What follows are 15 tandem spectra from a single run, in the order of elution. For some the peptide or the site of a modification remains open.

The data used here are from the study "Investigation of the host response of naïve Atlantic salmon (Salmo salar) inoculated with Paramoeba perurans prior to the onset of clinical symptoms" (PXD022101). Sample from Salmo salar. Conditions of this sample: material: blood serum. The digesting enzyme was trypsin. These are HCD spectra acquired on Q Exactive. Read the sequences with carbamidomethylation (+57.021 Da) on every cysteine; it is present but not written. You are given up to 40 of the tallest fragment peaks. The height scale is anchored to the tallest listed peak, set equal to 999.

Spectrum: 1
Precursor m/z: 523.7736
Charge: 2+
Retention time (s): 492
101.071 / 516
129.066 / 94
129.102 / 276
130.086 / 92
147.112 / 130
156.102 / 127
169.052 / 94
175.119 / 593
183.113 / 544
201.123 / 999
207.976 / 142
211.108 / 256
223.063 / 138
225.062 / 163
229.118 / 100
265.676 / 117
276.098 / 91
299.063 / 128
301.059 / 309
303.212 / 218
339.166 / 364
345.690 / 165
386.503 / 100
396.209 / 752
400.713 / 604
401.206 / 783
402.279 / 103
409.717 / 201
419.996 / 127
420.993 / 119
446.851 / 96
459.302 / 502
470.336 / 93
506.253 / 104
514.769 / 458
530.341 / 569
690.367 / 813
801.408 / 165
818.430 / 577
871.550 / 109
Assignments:
mz,ion
201.123,a2
690.367,y6
401.206,y7-NH3++
175.119,y1
818.430,y7
530.341,y5
101.071,Imm-Q
459.302,y4
514.769,precursor-H2O++
339.166,b3-H2O
211.108,b2-H2O
303.212,y2
409.717,y7++
345.690,y6++
801.408,y7-NH3
265.676,y5++
402.279,y3
229.118,b2
129.066,int. AG
Top hit: EVQCAGVKR
Confidence: 99%
Modified residues: only the fixed ones; Intensity explained: 64%; Measured neutral mass: 1045.533 Da

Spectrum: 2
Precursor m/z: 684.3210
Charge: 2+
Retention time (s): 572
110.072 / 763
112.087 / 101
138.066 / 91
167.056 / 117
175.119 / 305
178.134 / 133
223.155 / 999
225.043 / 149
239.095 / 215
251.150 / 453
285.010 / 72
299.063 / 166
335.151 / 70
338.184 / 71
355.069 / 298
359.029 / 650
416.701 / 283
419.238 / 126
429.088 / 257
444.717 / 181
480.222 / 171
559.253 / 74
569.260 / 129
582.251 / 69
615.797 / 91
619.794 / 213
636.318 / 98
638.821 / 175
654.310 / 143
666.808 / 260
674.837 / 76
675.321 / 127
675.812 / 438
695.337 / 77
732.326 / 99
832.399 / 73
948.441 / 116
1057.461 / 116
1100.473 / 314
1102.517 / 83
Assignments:
mz,ion
223.155,a2
110.072,Imm-H
251.150,b2
675.812,precursor-NH3++
1100.473,y9-NH3
175.119,y1
444.717,y6++
480.222,b5
569.260,y4
675.321,precursor-H2O++
112.087,Imm-R-NH3
732.326,y5
636.318,b6
615.797,y10++
559.253,y9++
335.151,y2
Top hit: HIGGDRYPHCR
Confidence: 99%
Modified residues: only the fixed ones; Intensity explained: 52%; Measured neutral mass: 1366.627 Da

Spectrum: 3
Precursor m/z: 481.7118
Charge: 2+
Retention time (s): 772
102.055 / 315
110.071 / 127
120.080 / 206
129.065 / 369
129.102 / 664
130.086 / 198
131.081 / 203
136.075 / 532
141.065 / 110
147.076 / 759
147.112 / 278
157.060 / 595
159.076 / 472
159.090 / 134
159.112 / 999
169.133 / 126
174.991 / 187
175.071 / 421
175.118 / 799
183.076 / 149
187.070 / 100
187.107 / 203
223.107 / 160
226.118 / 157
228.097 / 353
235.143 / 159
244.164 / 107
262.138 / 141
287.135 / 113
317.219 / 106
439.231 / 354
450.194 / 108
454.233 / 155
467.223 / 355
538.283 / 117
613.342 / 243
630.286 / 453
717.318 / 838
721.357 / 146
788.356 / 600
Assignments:
mz,ion
717.318,y5
175.118,y1
147.076,a2
788.356,y6
157.060,b2-H2O
136.075,Imm-Y
159.076,int. SA
630.286,y4
175.071,b2
467.223,y3
228.097,b3-H2O
102.055,Imm-E
131.081,int. SA-CO
287.135,y2-NH3
141.065,int. SA-H2O
450.194,y3-NH3
Top hit: SSASYYER
Confidence: 99%
Modified residues: none; Intensity explained: 56%; Measured neutral mass: 961.409 Da

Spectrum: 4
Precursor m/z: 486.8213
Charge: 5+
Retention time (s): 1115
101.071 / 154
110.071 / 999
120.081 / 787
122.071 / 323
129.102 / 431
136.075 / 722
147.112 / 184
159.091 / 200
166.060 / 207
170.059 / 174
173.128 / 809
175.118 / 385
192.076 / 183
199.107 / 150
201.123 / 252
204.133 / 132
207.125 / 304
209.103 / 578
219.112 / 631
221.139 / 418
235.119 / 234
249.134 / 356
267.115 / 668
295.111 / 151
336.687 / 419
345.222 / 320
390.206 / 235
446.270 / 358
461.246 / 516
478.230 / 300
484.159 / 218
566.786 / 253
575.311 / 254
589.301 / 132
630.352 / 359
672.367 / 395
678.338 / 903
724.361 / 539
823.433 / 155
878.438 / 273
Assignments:
mz,ion
110.071,Imm-H
120.081,Imm-F
209.103,b2
336.687,y6++
672.367,y6
175.118,y1
446.270,y4
575.311,y5
484.159,b4
Top hit: AHCDFSTGHTCIHPHPESIAR
Confidence: 90%
Modified residues: only the fixed ones; Intensity explained: 29%; Measured neutral mass: 2429.070 Da

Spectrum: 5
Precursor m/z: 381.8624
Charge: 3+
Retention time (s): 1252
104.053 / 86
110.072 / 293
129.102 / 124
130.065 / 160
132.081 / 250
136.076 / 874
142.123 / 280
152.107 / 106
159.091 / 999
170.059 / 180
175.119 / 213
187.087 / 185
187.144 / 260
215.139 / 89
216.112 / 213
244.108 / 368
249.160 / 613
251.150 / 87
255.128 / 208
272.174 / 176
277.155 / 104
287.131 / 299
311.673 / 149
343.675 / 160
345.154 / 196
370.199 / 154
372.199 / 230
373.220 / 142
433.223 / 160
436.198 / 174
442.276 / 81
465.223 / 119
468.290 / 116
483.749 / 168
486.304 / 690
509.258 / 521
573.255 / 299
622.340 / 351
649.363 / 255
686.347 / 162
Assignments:
mz,ion
159.091,Imm-W
509.258,y4-CH4SO
622.340,y5-CH4SO
287.131,y4++
573.255,y4
110.072,Imm-H
187.144,a2
372.199,y3-CH4SO
175.119,y1
345.154,int. TGW
436.198,y3
686.347,y5
343.675,y5++
433.223,y7-CH4SO++
311.673,y5-CH4SO++
465.223,y7++
215.139,b2
104.053,Imm-M
Top hit: LTGWLHNM[Oxidation]R
Confidence: 99%
Modified residues: oxidation on M8; Intensity explained: 46%; Measured neutral mass: 1142.565 Da

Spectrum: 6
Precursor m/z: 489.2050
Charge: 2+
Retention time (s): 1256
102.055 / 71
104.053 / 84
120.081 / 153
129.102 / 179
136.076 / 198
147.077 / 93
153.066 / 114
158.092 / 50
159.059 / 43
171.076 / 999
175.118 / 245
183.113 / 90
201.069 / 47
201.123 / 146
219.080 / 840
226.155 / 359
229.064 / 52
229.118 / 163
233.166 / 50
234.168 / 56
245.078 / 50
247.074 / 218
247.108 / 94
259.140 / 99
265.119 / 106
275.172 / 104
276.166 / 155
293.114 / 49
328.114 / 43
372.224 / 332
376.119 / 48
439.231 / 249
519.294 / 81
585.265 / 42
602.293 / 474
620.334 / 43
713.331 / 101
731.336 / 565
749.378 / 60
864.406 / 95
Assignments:
mz,ion
219.080,a2
731.336,y5
602.293,y4
439.231,y3
175.118,y1
247.074,b2
136.076,Imm-Y
276.166,y2
265.119,int. YT
713.331,y5-H2O
259.140,y2-NH3
247.108,int. YT-H2O
104.053,Imm-M
102.055,Imm-E
229.064,b2-H2O
158.092,y1-NH3
293.114,int. EY
376.119,b3
585.265,y4-NH3
Top hit: DMEYYTR
Confidence: 99%
Modified residues: none; Intensity explained: 53%; Measured neutral mass: 976.395 Da
Probably mixed in: IDETFPKQ (2+), giving y1 147.077, b2 229.118, y2 275.172, y3 372.224, y4 519.294, y6 749.378, y7 864.406

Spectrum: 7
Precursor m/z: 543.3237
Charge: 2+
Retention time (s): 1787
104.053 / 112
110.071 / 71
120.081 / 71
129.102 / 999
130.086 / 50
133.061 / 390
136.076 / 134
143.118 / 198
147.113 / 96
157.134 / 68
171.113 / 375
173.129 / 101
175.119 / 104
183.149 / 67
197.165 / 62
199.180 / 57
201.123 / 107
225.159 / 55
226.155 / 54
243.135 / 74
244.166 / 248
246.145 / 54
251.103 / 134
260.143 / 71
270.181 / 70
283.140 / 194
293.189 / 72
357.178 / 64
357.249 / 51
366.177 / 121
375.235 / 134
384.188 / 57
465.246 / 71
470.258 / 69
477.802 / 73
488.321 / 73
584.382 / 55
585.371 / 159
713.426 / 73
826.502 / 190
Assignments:
mz,ion
129.102,y1-H2O
244.166,y2
826.502,y7
104.053,Imm-M
147.113,y1
713.426,y6
477.802,y8++
260.143,b2
584.382,y5
226.155,y2-H2O
357.249,y3
130.086,y1-NH3
Top hit: MKLEVQLPK
Confidence: 99%
Modified residues: none; Intensity explained: 39%; Measured neutral mass: 1084.633 Da

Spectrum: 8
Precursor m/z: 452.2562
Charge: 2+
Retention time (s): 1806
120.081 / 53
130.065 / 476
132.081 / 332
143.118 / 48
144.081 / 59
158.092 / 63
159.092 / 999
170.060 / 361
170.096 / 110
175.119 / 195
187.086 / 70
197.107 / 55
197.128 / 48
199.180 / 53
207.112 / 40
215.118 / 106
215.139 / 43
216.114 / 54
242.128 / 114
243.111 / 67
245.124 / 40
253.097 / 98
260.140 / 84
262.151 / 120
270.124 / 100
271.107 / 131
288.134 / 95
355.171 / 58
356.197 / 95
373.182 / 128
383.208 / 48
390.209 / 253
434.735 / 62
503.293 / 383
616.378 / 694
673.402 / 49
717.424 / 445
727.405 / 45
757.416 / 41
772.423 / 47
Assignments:
mz,ion
159.092,Imm-W
616.378,y5
717.424,y6
503.293,y4
390.209,y3
175.119,y1
373.182,y3-NH3
262.151,y2
270.124,b2-H2O
288.134,b2
260.140,a2
158.092,y1-NH3
383.208,b3-H2O
197.128,int. TL-H2O
215.139,int. TL
245.124,y2-NH3
Top hit: WTLIQSR
Confidence: 99%
Modified residues: none; Intensity explained: 59%; Measured neutral mass: 902.498 Da

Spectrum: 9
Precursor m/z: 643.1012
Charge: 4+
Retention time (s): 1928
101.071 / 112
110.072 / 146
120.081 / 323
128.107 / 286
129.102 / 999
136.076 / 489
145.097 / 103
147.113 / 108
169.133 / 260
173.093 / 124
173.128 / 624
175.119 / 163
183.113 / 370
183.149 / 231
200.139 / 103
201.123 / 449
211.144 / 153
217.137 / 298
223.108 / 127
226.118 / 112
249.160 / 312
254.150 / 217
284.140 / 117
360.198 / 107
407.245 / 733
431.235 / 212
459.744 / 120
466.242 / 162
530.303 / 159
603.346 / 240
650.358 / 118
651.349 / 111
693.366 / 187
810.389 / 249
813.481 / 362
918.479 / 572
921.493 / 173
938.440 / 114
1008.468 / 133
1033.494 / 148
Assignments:
mz,ion
173.128,a2
918.479,y8
136.076,Imm-Y
201.123,b2
183.113,b2-H2O
254.150,b3-H2O
431.235,y4
693.366,y6
921.493,y16++
175.119,y1
530.303,y5
459.744,y8++
101.071,Imm-Q
360.198,y3
Top hit: VTATVGAKPWVANLKDPQYVAGQR
Confidence: 90%
Modified residues: none; Intensity explained: 39%; Measured neutral mass: 2568.376 Da

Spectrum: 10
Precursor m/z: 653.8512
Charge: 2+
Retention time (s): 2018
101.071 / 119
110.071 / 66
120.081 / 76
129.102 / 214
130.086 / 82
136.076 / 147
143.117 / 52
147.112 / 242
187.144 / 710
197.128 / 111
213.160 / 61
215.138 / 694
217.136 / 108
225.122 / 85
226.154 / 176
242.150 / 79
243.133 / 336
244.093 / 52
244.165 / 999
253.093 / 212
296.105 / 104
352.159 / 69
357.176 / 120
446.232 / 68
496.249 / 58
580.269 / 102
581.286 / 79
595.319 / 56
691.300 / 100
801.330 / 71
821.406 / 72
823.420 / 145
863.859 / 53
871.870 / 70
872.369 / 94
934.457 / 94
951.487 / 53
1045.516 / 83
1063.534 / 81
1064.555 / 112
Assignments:
mz,ion
244.165,y2
215.138,a2
243.133,b2
147.112,y1
129.102,y1-H2O
253.093,int. HD
226.154,y2-H2O
357.176,int. LQD
101.071,Imm-Q
934.457,y8-NH3
225.122,b2-H2O
130.086,y1-NH3
1063.534,b9
581.286,b5-H2O
242.150,int. LQ
352.159,int. VHD
110.071,Imm-H
213.160,int. LV
496.249,y4
595.319,y5
951.487,y8
244.093,int. QD
Top hit: ELLQDLVHDPK
Confidence: 99%
Modified residues: none; Intensity explained: 64%; Measured neutral mass: 1305.688 Da

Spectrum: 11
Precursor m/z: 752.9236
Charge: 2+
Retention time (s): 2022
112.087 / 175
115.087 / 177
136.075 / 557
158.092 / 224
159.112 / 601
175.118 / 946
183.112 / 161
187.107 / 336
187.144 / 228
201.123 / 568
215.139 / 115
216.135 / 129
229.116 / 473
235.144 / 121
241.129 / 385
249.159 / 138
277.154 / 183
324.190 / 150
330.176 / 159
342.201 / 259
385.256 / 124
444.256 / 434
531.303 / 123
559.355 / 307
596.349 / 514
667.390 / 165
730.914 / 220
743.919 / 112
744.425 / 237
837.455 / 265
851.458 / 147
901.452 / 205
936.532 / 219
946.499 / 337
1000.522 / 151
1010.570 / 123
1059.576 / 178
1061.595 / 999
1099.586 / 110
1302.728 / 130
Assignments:
mz,ion
1061.595,y9
175.118,y1
159.112,a2
201.123,int. VT
136.075,Imm-Y
444.256,b4
946.499,b8
187.107,b2
559.355,y5
342.201,int. ELV
158.092,y1-NH3
277.154,int. LY
1059.576,b9
112.087,Imm-R-NH3
183.112,int. VT-H2O
330.176,y3-NH3
324.190,int. ELV-H2O
851.458,y7
249.159,int. LY-CO
531.303,y9++
743.919,precursor-H2O++
Top hit: SVTRPLYELVTAR
Confidence: 99%
Modified residues: none; Intensity explained: 63%; Measured neutral mass: 1503.833 Da

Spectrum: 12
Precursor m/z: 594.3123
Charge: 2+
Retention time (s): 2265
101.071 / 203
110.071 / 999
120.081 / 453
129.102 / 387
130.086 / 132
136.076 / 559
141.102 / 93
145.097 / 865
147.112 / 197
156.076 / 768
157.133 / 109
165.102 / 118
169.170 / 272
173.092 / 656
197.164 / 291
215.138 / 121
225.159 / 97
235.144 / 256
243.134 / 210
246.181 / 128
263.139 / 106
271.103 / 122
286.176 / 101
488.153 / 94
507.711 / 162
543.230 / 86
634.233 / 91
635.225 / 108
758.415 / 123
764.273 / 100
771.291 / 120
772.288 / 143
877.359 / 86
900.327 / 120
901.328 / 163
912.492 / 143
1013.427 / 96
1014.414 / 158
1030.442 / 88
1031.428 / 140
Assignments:
mz,ion
110.071,Imm-H
120.081,Imm-F
129.102,y1-H2O
101.071,Imm-Q
147.112,y1
130.086,y1-NH3
Top hit: HWDTFQLLK
Confidence: 60%
Measured neutral mass: 1186.610 Da

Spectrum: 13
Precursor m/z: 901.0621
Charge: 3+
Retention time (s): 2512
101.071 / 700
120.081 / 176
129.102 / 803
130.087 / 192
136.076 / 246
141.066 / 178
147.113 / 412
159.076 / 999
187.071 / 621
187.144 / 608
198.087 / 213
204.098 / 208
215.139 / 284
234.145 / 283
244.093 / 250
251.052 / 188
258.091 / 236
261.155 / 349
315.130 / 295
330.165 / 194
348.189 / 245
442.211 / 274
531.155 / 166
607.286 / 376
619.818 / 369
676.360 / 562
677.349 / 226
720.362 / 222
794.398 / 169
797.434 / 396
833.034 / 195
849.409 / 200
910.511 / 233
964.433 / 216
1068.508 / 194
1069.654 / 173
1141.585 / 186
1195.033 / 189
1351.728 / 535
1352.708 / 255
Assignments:
mz,ion
159.076,a2
129.102,y1-H2O
101.071,Imm-Q
187.071,b2
147.113,y1
607.286,y6
261.155,y2
315.130,b3
136.076,Imm-Y
720.362,y7
964.433,y9
849.409,y8
130.087,y1-NH3
Top hit: DAQCSGLQDRYDSLQDELGSAMNK
Confidence: 90%
Modified residues: only the fixed ones; Intensity explained: 44%; Measured neutral mass: 2700.164 Da

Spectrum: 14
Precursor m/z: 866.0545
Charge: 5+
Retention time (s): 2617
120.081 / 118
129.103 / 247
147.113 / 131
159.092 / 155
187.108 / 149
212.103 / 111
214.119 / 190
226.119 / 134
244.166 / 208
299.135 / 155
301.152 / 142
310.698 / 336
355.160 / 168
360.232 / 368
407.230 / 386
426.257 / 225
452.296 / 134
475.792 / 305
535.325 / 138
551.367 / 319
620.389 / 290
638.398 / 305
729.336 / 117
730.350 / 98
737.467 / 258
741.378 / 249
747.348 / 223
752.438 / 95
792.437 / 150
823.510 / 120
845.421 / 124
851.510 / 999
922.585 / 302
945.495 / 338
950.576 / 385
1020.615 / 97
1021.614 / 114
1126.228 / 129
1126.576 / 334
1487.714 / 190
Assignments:
mz,ion
851.510,b8
407.230,y3
950.576,b9
360.232,b7-H2O++
945.495,y16++
310.698,b6-H2O++
551.367,b5
475.792,b9++
638.398,b6
922.585,a9
620.389,b6-H2O
737.467,b7
129.103,y1-H2O
426.257,b8++
214.119,int. VN
355.160,int. PQE
299.135,int. PGGS
159.092,Imm-W
792.437,y6
187.108,int. VS
301.152,int. SVN
535.325,y4
226.119,int. PQ
452.296,b4
147.113,y1
1126.228,y31+++
823.510,a8
120.081,b2-NH3++
212.103,int. PGG
Top hit: RVPVVSVNVPGGSPFGFPEKDTGIPQEAQTQTTIAWKPYK
Confidence: 90%
Modified residues: none; Intensity explained: 80%; Measured neutral mass: 4325.236 Da

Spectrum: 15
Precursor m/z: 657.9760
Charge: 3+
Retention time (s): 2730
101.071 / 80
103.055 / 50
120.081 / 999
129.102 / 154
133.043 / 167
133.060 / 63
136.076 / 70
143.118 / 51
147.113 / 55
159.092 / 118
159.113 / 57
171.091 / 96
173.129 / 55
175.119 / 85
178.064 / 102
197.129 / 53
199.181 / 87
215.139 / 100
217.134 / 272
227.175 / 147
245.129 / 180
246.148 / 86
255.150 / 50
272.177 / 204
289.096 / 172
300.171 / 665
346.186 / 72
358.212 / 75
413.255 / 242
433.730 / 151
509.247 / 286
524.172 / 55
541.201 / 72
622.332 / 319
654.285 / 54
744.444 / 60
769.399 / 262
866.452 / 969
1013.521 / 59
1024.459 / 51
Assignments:
mz,ion
120.081,Imm-F
866.452,y7
622.332,y5
509.247,y4
217.134,int. FP-CO
769.399,y6
245.129,int. FP
289.096,int. CQ
133.043,Imm-C(cam)
433.730,y7++
175.119,y1
101.071,Imm-Q
358.212,int. PFL
346.186,y3
541.201,b7-NH3
136.076,Imm-Y
1013.521,y8
654.285,b8-NH3
Top hit: GGNSNGALCQFPFLYNGR
Confidence: 90%
Modified residues: only the fixed ones; Intensity explained: 63%; Measured neutral mass: 1970.906 Da